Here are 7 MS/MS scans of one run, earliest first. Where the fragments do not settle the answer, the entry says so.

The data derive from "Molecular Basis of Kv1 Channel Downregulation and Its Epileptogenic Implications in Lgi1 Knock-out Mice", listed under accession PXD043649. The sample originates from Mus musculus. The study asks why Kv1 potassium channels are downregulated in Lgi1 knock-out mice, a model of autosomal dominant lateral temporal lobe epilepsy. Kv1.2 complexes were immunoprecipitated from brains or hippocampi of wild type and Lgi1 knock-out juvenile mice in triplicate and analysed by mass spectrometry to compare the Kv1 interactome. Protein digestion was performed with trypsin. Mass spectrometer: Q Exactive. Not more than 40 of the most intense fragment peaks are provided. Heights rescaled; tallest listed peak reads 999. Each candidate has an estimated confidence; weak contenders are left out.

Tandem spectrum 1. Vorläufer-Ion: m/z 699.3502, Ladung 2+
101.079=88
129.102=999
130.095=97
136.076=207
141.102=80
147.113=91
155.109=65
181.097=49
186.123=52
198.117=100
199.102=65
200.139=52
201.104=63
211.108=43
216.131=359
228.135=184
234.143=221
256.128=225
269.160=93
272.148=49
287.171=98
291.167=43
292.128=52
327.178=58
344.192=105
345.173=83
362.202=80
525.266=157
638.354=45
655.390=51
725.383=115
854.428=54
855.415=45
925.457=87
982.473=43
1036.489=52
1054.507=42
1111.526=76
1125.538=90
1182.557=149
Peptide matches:
1) SKAE[Carbamidomethyl]AESLYQSK 70%
Observed mass: 1396.686 Da
Fragment annotation: 129.10 -> y1-H2O, 136.08 -> imm. Y, 147.11 -> y1, 200.14 -> internal-KA, 216.13 -> b2, 234.14 -> y2, 269.16 -> b3-H2O, 287.17 -> b3, 292.13 -> internal-YQ, 344.19 -> y3-H2O, 345.17 -> y3-NH3, 362.20 -> y3, 525.27 -> y4, 638.35 -> y5, 725.38 -> y6, 854.43 -> y7, 855.42 -> b8-H2O, 925.46 -> y8, 1036.49 -> b9, 1111.53 -> y9, 1182.56 -> y10

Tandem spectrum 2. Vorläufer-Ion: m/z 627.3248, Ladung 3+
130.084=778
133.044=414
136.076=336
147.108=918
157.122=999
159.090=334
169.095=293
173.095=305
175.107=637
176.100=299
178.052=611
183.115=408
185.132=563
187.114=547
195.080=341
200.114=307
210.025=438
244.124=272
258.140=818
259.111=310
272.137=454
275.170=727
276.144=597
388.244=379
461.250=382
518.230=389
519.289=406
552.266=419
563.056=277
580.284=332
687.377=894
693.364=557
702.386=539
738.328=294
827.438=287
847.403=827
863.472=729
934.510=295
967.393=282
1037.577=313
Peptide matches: unknown
Observed mass: 1878.953 Da

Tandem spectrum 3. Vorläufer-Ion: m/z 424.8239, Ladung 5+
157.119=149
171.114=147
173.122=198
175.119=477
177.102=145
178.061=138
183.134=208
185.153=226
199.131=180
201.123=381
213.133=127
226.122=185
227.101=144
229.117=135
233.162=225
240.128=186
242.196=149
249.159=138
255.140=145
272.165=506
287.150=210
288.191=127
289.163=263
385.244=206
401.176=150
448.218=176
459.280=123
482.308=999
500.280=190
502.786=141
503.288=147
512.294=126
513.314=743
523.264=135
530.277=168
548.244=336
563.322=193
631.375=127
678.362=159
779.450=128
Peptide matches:
1) FREDEGFIKEEEKPLPR picked at isotope +1 35%
Observed mass: 2119.083 Da (M+1 peak)
Fragment annotation: 175.12 -> y1, 287.15 -> b2-NH3, 401.18 -> internal-RED, 482.31 -> y4, 548.24 -> b4, 563.32 -> y9^2+

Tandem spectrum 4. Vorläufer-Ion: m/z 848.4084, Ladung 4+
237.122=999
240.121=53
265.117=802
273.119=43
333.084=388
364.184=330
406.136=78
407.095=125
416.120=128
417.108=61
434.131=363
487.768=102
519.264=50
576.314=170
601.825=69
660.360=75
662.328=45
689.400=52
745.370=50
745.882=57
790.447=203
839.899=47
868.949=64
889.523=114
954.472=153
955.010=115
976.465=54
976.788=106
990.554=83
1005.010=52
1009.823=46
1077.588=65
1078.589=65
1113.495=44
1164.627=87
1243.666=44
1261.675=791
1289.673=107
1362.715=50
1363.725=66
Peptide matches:
1) TYVVTGN[Deamidated]M[Oxidation]GSNDKVGDFVATDLDTGRPSTTVR 30%
2) TYVVTGNM[Oxidation]GSN[Deamidated]DKVGDFVATDLDTGRPSTTVR 30%
3) TYVVTGNM[Oxidation]GSNDKVGDFVATDLDTGRPSTTVR picked at isotope +1 25%
Observed mass: 3389.604 Da
Fragment annotation under the best match: 237.12 -> a2, 265.12 -> b2, 364.18 -> b3, 406.14 -> internal-M[Oxidation]GSN, 487.77 -> y9^2+, 601.83 -> y11^2+, 660.36 -> y6, 745.37 -> y14^2+, 954.47 -> y18^2+, 976.79 -> y28^3+, 1009.82 -> y29^3+

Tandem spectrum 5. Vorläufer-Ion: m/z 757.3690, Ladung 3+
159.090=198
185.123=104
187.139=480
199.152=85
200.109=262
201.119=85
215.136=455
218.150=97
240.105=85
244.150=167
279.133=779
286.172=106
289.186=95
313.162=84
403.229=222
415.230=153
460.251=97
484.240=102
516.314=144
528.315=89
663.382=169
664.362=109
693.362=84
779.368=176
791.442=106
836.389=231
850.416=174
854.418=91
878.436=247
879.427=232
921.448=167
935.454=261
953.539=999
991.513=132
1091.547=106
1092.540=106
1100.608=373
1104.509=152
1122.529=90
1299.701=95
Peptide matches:
1) LGEHNIDVLEGGE[Carbamidomethyl]QFIDAEK 15%
2) LGEHNIDVLE[Carbamidomethyl]GGEQFIDAEK 15%
Observed mass: 2269.085 Da
Fragment annotation under the best match: 779.37 -> b7, 850.42 -> y7, 878.44 -> b8, 991.51 -> b9

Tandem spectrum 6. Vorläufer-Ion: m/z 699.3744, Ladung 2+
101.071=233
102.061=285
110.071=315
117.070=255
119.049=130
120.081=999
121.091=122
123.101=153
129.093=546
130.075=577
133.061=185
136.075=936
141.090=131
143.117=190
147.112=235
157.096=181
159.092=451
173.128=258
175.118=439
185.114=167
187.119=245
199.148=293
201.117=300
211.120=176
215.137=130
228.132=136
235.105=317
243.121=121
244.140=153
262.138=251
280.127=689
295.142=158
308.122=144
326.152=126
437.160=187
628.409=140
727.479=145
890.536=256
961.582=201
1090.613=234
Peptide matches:
1) [Carbamidomethyl]-SYEAYVLNIIR 55%
Observed mass: 1396.734 Da
Fragment annotation: 136.08 -> imm. Y, 175.12 -> y1, 280.13 -> a2, 308.12 -> b2, 437.16 -> b3, 628.41 -> y5, 727.48 -> y6, 890.54 -> y7, 961.58 -> y8, 1090.61 -> y9

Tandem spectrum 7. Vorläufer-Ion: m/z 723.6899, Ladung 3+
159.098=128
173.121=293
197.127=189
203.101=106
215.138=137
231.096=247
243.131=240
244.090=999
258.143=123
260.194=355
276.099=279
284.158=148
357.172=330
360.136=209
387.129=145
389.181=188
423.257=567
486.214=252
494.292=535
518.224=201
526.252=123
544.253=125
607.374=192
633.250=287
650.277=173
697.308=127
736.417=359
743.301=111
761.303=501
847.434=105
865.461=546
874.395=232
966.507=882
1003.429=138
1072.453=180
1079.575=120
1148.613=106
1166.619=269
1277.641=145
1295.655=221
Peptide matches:
1) [Carbamidomethyl]-ADLEM[Oxidation]QIESLTEELAYLK 50%
2) AD[Carbamidomethyl]LEM[Oxidation]QIESLTEELAYLK 25%
Observed mass: 2168.048 Da
Fragment annotation under the best match: 197.13 -> internal-LT-H2O, 203.10 -> internal-TE-CO, 215.14 -> internal-LT, 231.10 -> internal-TE, 243.13 -> internal-LE, 244.09 -> b2, 260.19 -> y2, 276.10 -> internal-M[Oxidation]Q, 357.17 -> b3, 360.14 -> internal-TEE, 389.18 -> internal-M[Oxidation]QI, 423.26 -> y3, 486.21 -> b4, 494.29 -> y4, 518.22 -> internal-LEM[Oxidation]Q, 607.37 -> y5, 633.25 -> b5, 697.31 -> b6-CH4SO, 736.42 -> y6, 743.30 -> b6-H2O, 761.30 -> b6, 865.46 -> y7, 874.40 -> b7, 966.51 -> y8, 1003.43 -> b8, 1072.45 -> b9-H2O, 1079.58 -> y9, 1148.61 -> y10-H2O, 1166.62 -> y10, 1277.64 -> y11-H2O, 1295.66 -> y11